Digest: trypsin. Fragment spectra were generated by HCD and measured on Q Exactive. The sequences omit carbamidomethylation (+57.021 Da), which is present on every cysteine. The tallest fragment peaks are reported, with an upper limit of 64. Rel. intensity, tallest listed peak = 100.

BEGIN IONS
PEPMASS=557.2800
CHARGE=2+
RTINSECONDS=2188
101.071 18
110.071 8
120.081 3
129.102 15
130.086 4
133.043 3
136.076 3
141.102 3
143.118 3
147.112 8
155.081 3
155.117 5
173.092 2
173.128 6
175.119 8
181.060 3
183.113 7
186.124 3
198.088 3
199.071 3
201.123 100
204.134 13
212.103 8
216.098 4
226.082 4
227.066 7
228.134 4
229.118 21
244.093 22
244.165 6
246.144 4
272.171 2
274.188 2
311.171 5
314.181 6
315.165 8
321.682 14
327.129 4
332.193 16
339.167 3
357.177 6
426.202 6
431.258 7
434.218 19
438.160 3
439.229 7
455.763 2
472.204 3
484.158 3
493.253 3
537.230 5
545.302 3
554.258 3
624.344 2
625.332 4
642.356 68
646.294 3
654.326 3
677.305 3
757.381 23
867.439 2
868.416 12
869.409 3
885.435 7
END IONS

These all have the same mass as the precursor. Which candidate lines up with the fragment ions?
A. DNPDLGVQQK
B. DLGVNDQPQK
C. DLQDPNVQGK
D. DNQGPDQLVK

The answer is C, DLQDPNVQGK.

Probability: 0.99
Identified fragments: 147.112 is y1, 204.134 is y2, 332.193 is y3, 431.258 is y4, 545.302 is y5, 642.356 is y6, 321.682 is y6(2+), 757.381 is y7, 885.435 is y8, 229.118 is b2, 357.177 is b3, 472.204 is b4, 129.102 is y1-18, 130.086 is y1-17, 186.124 is y2-18, 314.181 is y3-18, 315.165 is y3-17, 625.332 is y6-17, 867.439 is y8-18, 868.416 is y8-17, 434.218 is y8-18(2+), 339.167 is b3-18, 201.123 is a2, 212.103 is internal-PN, 216.098 is internal-QD-28, 228.134 is internal-VQ, 244.093 is internal-QD, 311.171 is internal-PNV, 327.129 is internal-DPN, 439.229 is internal-PNVQ, 101.071 is imm(Q)